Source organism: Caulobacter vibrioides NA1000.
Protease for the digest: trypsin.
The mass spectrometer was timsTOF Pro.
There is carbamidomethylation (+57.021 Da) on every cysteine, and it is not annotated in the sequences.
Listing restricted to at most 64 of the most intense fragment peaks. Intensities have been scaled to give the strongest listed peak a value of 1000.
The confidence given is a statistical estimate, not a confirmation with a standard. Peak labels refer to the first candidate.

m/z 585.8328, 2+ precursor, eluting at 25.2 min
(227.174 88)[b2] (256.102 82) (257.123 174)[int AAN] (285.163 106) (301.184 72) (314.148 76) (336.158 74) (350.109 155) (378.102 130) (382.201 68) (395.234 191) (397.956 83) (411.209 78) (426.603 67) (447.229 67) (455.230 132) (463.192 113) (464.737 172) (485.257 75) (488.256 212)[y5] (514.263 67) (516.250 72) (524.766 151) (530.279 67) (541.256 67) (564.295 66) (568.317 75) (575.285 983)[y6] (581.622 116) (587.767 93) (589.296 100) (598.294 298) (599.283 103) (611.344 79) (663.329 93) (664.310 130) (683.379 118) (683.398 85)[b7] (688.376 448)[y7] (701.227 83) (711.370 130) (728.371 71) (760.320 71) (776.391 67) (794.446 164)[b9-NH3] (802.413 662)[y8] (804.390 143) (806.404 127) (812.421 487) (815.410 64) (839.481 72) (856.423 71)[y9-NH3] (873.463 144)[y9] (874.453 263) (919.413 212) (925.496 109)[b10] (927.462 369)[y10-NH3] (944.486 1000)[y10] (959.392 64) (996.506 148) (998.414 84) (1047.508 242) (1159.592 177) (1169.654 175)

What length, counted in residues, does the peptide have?
12 residues long.

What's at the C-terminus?
It is arginine (R).

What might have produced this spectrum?
LIAANLSGANAR
Chance of being right: 99%

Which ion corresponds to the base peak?
mz=944.486; ion=y10; description=the last 10 residues (AANLSGANAR), charge 1+